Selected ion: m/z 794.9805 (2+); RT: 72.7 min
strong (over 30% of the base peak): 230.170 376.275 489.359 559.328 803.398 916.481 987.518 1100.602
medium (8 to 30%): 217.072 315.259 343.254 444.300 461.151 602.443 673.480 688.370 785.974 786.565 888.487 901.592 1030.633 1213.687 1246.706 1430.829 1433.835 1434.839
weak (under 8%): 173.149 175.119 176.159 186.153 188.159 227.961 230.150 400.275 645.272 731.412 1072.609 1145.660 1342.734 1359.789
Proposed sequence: [TMT6plex]-LTDEDIALIK[TMT6plex] (confidence 0.99)
Modifications: a TMT 6/10/11-plex tag on the N-terminus and a TMT 6/10/11-plex tag on K10
Backbone bonds with an ion: 9 of 9
Source protein: Ribosome biogenesis protein BOP1 homolog (CG5033, Q7K0Y1)
Observed mass: 1587.946 Da
Order not shown by the fragments: none
Assignments: 230.170 (tag ion), 315.259 (a1), 343.254 (b1), 376.275 (y1), 444.300 (b2), 461.151 (internal TDED), 489.359 (y2), 559.328 (b3), 602.443 (y3), 673.480 (y4), 688.370 (b4), 785.974 (parent-H2O²⁺), 786.565 (y5), 803.398 (b5), 888.487 (a6), 901.592 (y6), 916.481 (b6), 987.518 (b7), 1030.633 (y7), 1072.609 (a8), 1100.602 (b8), 1145.660 (y8), 1213.687 (b9), 1246.706 (y9)

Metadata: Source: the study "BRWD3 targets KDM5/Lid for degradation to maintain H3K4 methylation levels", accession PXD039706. The sample was sourced from Drosophila melanogaster. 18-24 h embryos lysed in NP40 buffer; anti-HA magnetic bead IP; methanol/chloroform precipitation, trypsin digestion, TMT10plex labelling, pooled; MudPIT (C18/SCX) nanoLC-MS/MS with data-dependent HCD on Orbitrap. Peptides were produced with trypsin as the protease. MS instrument: Orbitrap Fusion | fragmentation: HCD.